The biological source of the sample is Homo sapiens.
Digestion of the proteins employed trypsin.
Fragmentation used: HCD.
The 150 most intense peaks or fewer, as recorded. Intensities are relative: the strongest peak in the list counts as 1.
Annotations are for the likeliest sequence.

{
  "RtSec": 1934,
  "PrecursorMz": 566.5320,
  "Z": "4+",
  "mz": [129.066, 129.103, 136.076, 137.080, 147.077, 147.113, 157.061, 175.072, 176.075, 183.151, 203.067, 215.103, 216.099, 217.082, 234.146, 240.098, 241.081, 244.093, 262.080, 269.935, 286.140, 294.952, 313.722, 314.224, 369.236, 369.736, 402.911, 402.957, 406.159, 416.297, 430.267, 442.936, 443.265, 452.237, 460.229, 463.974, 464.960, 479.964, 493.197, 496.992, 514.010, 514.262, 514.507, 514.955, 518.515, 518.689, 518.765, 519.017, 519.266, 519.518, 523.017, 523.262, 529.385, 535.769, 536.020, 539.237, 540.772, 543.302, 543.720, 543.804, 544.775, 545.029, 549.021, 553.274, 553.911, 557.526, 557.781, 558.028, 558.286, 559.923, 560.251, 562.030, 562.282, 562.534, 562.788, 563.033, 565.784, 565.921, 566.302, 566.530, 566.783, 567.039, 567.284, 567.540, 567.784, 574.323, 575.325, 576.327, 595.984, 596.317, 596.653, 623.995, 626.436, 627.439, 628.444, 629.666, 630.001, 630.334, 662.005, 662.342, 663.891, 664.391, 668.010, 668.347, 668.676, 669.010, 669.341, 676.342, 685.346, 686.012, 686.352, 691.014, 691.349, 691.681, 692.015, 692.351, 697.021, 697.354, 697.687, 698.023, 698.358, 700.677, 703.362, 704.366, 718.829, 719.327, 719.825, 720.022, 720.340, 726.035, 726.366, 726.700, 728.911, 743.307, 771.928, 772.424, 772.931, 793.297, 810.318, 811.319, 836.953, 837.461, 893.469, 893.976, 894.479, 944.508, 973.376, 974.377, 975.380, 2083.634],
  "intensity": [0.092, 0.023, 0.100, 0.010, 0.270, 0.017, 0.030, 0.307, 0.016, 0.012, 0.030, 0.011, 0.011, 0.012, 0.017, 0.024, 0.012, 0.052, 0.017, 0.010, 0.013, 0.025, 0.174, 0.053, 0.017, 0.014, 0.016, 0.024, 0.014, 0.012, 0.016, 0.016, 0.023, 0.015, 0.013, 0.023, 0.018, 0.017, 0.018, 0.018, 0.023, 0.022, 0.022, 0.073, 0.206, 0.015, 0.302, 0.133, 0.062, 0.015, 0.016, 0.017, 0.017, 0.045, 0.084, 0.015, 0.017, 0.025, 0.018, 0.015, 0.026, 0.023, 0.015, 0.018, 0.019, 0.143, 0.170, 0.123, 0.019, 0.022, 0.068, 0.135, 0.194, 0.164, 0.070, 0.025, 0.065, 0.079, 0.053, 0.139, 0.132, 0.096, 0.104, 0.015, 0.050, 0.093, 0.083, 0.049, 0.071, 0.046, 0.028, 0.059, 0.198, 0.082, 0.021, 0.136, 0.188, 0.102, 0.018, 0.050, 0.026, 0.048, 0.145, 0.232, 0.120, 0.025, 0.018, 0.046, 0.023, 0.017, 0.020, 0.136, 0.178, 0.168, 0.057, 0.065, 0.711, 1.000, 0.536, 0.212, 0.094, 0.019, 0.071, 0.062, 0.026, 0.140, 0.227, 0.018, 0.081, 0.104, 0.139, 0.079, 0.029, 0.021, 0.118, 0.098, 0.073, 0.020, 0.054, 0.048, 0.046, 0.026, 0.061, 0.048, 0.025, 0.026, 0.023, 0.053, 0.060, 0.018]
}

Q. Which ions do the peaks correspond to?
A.
- y1-H2O, 129.10
- a2, 147.08
- y1, 147.11
- b2-H2O, 157.06
- b2, 175.07
- b2 isotope, 176.08
- b3-H2O, 244.09
- y5++, 313.72
- y5++ isotope, 314.22
- y6-H2O++, 369.24
- y6-H2O++ isotope, 369.74
- y3, 416.30
- y11+++, 442.94
- internal IKSN, 443.27
- y13+++, 514.96
- y18++++, 523.02
- y4, 529.39
- y9++, 543.30
- y9++ isotope, 543.80
- y19++++, 544.78
- y19++++ isotope, 545.03
- p-H2O++++, 562.03
- p-NH3++++, 562.28
- p-NH3++++ isotope, 562.53
- p-NH3++++ 2nd isotope, 562.79
- p++++, 566.53
- p++++ isotope, 566.78
- p++++ 2nd isotope, 567.04
- y15+++, 595.98
- y15+++ isotope, 596.32
- y15+++ 2nd isotope, 596.65
- y5, 626.44
- y5 isotope, 627.44
- y5 2nd isotope, 628.44
- y16+++, 629.67
- y16+++ isotope, 630.00
- y16+++ 2nd isotope, 630.33
- y11++, 663.89
- y17+++, 668.01
- y17+++ isotope, 668.35
- y17+++ 2nd isotope, 668.68
- y17+++ 3rd isotope, 669.01
- y18+++, 697.02
- y18+++ isotope, 697.35
- y18+++ 2nd isotope, 697.69
- y18+++ 3rd isotope, 698.02
- y19+++, 726.04
- y19+++ isotope, 726.37
- y19+++ 2nd isotope, 726.70
- y13++, 771.93
- y13++ isotope, 772.42
- y13++ 2nd isotope, 772.93
- y15++, 893.47
- y15++ isotope, 893.98
- y15++ 2nd isotope, 894.48

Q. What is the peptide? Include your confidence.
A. SSSDTNESEIKSNEEPLLRK
Confidence: confident
Other contenders: none